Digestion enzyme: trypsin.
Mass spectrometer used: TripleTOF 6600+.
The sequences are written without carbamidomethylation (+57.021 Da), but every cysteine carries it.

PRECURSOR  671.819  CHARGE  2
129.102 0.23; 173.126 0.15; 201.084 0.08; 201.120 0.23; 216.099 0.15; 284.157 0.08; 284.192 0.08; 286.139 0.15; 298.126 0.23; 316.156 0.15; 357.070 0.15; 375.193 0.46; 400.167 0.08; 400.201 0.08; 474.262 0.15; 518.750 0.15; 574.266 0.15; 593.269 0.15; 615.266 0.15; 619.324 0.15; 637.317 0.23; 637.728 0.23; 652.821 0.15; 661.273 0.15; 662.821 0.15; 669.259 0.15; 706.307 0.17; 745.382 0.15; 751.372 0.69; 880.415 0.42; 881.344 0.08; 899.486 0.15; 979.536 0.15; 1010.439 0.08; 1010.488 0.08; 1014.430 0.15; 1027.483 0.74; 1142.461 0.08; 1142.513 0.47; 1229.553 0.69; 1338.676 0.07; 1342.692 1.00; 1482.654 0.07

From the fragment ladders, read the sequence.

Neutral mass 1341.623 Da (precursor m/z 671.819, 2+).

y series, C-terminal residue first, counted from water plus a proton (19.018):
y? 375.193: +356.175 = a gap (residues unknown)
y? 474.262: +99.069 = V
y? 751.372: +277.110 = maybe N + Y; order not shown
y? 880.415: +129.043 = E
y? 1027.483: +147.068 = F
y? 1142.513: +115.030 = D
y? 1229.553: +87.040 = S
Remainder from the last y ion to MH+: 113.08 = L/I

Series: b; read from: N-terminus; start: a proton (1.007):
b2 201.120: +200.113 = maybe L/I + S, or T + V; order not shown
b3 316.156: +115.036 = D
b? 706.307: +390.151 = a gap (residues unknown)

From b 706.307, y 751.372 and the neutral mass: 114.04 = N
From b 706.307, y 474.262 and the neutral mass: 163.07 = Y

The steps fix LSDFENYV[356.175], where a mass stands for residues that they leave open. Any L could be I.

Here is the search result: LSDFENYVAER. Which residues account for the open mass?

The gap of 356.175 is AER, calculated 356.181.
Whole peptide: calculated 1341.620 Da, measured 1341.623.

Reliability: 99%
Fragment assignments:
173.126	a2
201.120	b2
316.156	b3
375.193	y3
474.262	y4
615.266	y10^2+
619.324	y5-H2O
662.821	p-H2O^2+
706.307	b6
751.372	y6
880.415	y7
1010.439	y8-NH3
1027.483	y8
1142.513	y9
1229.553	y10